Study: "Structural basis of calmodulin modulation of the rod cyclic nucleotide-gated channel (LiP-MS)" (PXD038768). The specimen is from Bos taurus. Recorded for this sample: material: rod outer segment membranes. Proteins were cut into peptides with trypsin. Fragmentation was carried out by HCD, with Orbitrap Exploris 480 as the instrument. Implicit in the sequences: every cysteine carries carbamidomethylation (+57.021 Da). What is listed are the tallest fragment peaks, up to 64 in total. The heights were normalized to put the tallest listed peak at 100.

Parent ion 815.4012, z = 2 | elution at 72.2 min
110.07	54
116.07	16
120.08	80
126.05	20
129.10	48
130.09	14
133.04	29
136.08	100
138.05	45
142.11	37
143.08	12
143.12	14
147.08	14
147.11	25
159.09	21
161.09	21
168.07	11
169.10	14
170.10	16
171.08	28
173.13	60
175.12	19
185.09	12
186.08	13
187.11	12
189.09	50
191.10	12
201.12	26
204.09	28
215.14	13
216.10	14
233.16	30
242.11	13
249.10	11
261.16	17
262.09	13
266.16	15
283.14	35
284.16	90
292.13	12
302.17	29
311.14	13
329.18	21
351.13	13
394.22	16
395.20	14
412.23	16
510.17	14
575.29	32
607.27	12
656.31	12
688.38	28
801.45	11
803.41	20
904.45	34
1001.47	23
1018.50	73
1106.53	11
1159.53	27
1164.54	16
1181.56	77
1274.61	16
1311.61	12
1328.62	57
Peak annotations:
147.11 → y1
412.23 → y3
575.29 → y4
688.38 → y5
803.41 → y6
904.45 → y7
1018.50 → y8
1181.56 → y9
1328.62 → y10
189.09 → b2
302.17 → b3
129.10 → y1-H2O
130.09 → y1-NH3
266.16 → y2-H2O
394.22 → y3-H2O
395.20 → y3-NH3
1001.47 → y8-NH3
1311.61 → y10-NH3
656.31 → y10-NH3 2+
171.08 → b2-H2O
284.16 → b3-H2O
161.09 → a2
215.14 → int. TI
216.10 → int. NT
233.16 → int. IF-CO
261.16 → int. IF
283.14 → int. FY-CO
292.13 → int. YQ
311.14 → int. FY
110.07 → imm(H)
120.08 → imm(F)
136.08 → imm(Y)
Hits: {"STIFYNTDLYQHK": 0.99}
Calculated monoisotopic mass: 1628.7835 Da; Mass error: +2.7 ppm; Share of listed intensity explained: 64%; Bond coverage: 10 of 12; Neutral mass: 1628.788 Da; Peptide ends: one end was not made by the enzyme; Order not shown by the fragments: S1-T2, Q11-H12